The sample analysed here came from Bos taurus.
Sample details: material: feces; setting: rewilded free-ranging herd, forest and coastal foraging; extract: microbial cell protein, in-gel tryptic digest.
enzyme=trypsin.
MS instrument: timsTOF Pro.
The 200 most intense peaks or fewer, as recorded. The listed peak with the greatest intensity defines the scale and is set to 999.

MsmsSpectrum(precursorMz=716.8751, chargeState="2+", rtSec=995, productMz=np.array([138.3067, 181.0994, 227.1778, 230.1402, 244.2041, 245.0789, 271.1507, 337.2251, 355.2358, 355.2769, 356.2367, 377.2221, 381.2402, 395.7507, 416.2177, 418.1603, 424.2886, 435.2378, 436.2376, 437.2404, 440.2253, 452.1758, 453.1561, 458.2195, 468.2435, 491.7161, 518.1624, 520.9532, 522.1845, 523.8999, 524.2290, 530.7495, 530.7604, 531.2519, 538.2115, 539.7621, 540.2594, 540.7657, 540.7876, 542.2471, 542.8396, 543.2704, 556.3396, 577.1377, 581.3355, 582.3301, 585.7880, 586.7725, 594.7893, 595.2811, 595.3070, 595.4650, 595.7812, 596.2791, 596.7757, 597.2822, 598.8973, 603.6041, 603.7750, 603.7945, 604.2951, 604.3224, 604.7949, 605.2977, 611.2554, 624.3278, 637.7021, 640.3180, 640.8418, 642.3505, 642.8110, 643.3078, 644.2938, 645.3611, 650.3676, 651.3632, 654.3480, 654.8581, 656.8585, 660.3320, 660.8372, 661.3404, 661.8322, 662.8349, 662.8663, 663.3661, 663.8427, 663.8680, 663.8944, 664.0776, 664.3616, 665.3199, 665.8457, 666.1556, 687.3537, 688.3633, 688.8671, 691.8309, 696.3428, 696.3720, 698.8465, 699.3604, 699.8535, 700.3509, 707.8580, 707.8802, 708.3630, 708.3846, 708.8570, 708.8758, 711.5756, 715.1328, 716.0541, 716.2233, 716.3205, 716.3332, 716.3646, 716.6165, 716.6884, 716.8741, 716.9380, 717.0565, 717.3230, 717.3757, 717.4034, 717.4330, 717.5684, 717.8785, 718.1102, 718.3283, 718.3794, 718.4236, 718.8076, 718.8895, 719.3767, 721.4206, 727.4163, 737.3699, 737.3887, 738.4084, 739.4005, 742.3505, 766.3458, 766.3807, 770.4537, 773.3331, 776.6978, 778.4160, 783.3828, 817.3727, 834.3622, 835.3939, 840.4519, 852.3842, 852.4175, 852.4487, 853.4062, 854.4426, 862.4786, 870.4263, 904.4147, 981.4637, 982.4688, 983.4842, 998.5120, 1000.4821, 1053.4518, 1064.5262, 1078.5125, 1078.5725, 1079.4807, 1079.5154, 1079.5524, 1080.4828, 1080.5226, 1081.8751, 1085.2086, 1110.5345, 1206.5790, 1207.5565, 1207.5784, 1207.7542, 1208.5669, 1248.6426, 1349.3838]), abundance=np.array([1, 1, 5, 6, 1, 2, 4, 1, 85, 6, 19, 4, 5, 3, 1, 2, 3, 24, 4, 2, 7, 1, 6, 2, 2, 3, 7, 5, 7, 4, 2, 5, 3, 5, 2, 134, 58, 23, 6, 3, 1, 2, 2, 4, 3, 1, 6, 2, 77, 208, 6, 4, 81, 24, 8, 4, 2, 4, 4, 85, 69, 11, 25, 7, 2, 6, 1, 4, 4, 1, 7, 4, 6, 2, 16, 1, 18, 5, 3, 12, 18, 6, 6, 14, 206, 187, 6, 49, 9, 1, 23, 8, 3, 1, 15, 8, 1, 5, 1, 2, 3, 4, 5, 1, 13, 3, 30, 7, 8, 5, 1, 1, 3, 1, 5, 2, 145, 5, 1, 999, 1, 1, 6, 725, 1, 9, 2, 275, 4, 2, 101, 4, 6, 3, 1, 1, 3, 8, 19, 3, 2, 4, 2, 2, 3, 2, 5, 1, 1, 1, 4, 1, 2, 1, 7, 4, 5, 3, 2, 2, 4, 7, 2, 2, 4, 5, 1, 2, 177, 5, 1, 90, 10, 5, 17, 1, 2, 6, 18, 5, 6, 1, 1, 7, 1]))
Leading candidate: LIQPEDSSKPYR
Estimated probability: 99%
Competing matches: none found
PTMs: none
Elemental formula: C63H101N17O21
Bond coverage: 9 of 11
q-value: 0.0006
Protein match: Fibrinogen beta chain (FGB, P02676)
Location: 233-244
Species: Bos taurus
Observed mass: 1431.736 Da
Termini: one end was not made by the enzyme
Interpreted peaks:
| m/z | ion |
|---|---|
| 435.2378 | y3 |
| 650.3676 | y5 |
| 737.3887 | y6 |
| 852.4175 | y7 |
| 981.4637 | y8 |
| 1078.5125 | y9 |
| 539.7621 | y9^2+ |
| 1206.5790 | y10 |
| 603.7945 | y10^2+ |
| 660.3320 | y11^2+ |
| 227.1778 | b2 |
| 355.2358 | b3 |
| 581.3355 | b5 |
| 696.3720 | b6 |
| 783.3828 | b7 |
| 870.4263 | b8 |
| 998.5120 | b9 |
| 835.3939 | y7-NH3 |
| 530.7604 | y9-H2O^2+ |
| 594.7893 | y10-H2O^2+ |
| 595.2811 | y10-NH3^2+ |
| 337.2251 | b3-H2O |
| 853.4062 | b8-NH3 |
| 707.8802 | precursor-H2O^2+ |
| 708.3630 | precursor-NH3^2+ |
| 716.8741 | precursor^2+ |
| 245.0789 | internal-ED |
| 468.2435 | internal-IQPE |
| 644.2938 | internal-PEDSSK |
| 356.2367 | b3 iso1 |
| 436.2376 | y3 iso1 |
| 437.2404 | y3 iso2 |
| 540.2594 | y9^2+ iso1 |
| 540.7657 | y9^2+ iso2 |
| 595.7812 | y10-NH3^2+ iso1 |
| 596.2791 | y10-NH3^2+ iso2 |
| 596.7757 | y10-NH3^2+ iso3 |
| 604.2951 | y10^2+ iso1 |
| 604.7949 | y10^2+ iso2 |
| 605.2977 | y10^2+ iso3 |
| 660.8372 | y11^2+ iso1 |
| 661.3404 | y11^2+ iso2 |
| 982.4688 | y8 iso1 |
| 1079.5154 | y9 iso1 |
| 1080.5226 | y9 iso2 |
| 1207.5784 | y10 iso1 |